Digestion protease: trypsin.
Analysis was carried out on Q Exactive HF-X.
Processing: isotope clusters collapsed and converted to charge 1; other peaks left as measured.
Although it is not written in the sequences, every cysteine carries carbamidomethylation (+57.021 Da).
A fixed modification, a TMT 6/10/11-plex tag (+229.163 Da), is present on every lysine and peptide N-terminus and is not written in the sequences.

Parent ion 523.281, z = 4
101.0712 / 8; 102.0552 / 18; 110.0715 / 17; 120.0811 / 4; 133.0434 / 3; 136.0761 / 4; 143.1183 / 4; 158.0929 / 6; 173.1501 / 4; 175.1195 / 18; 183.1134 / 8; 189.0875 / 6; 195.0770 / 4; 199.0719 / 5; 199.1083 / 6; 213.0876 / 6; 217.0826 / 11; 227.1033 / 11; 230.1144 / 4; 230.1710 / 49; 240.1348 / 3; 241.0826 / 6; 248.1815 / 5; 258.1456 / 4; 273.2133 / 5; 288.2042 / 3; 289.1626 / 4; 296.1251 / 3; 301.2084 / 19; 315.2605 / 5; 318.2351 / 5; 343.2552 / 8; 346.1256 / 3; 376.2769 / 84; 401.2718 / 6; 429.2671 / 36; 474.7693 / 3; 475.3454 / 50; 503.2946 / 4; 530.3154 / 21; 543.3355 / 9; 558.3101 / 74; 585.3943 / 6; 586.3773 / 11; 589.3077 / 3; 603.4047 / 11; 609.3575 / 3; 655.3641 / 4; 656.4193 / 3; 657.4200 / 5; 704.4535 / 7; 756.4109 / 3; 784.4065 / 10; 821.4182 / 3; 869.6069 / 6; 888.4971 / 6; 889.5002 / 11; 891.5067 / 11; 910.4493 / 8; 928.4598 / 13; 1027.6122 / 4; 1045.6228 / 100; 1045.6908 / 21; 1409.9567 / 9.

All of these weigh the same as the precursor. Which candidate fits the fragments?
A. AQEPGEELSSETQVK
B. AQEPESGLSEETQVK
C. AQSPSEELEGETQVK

AQEPESGLSEETQVK, listed as B.

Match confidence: 99%
Ions assigned:
| m/z | ion |
|---|---|
| 101.0712 | immonium Q |
| 102.0552 | immonium E |
| 189.0875 | internal-ES-CO |
| 199.0719 | internal-ES-H2O |
| 199.1083 | internal-EP-CO |
| 217.0826 | internal-ES |
| 227.1033 | internal-EP |
| 230.1144 | internal-TQ |
| 230.1710 | whole tag |
| 240.1348 | internal-SGL-H2O |
| 258.1456 | internal-SGL |
| 273.2133 | a1 |
| 301.2084 | b1 |
| 346.1256 | internal-SEE |
| 376.2769 | y1 |
| 401.2718 | a2 |
| 429.2671 | b2 |
| 475.3454 | y2 |
| 530.3154 | a3 |
| 558.3101 | b3 |
| 585.3943 | y3-H2O |
| 586.3773 | y3-NH3 |
| 603.4047 | y3 |
| 655.3641 | b4 |
| 704.4535 | y4 |
| 756.4109 | a5 |
| 784.4065 | b5 |
| 910.4493 | b7-H2O |
| 928.4598 | b7 |